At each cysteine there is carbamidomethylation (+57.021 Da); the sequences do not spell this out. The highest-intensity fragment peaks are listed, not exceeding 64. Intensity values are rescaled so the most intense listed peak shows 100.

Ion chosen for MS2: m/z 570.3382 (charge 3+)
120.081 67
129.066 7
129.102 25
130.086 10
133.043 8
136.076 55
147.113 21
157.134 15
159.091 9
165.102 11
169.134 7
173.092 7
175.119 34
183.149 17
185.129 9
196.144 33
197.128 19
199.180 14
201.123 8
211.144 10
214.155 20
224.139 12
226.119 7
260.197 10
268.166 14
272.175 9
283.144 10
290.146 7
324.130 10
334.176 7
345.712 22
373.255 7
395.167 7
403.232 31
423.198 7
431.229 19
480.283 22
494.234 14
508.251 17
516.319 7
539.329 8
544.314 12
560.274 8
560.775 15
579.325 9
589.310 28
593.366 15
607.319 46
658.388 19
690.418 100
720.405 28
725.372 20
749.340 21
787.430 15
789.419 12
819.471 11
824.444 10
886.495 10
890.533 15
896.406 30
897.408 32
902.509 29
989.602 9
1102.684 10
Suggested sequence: IAADHVIVTVPLGYLK
How sure: 0.99
Close rivals: -
Formula: C81H133N19O21 | Theoretical neutral mass: 1707.9923 Da | Matched intensity: 56% | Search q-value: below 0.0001 | Observed mass: 1707.993 Da | Order taken from the database: I1-A2, A3-H5, T9-V10, G13-Y14
Fragment annotation: 147.11 y1 +K; 260.20 y2 +L; 480.28 y4 +GY; 593.37 y5 +L; 690.42 y6 +P; 345.71 y6^2+; 890.53 y8 +TV; 989.60 y9 +V; 1102.68 y10 +I; 185.13 b2 +IA; 508.25 b5 +ADH; 607.32 b6 +V; 720.41 b7 +I; 819.47 b8 +V; 129.10 y1-18; 130.09 y1-17; 589.31 b6-18; 902.51 b9-18; 157.13 a2; 579.33 a6; 169.13 int. VP-28; 183.15 int. PL-28; 197.13 int. VP; 201.12 int. VT; 211.14 int. PL; 268.17 int. PLG; 324.13 int. ADH; 334.18 int. LGY; 395.17 int. AADH; 423.20 int. ADHV; 431.23 int. PLGY; 544.31 int. PLGYL; 136.08 Imm-Y

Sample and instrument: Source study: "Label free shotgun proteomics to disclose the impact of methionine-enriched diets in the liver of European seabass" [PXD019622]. Source species: Dicentrarchus labrax. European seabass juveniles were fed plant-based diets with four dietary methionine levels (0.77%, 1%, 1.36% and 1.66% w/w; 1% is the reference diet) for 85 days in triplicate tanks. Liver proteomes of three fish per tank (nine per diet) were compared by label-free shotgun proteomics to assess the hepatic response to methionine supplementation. Recorded for this sample: material: liver; time: 85 days of feeding. Proteolysis was carried out with trypsin. Instrument | Q Exactive.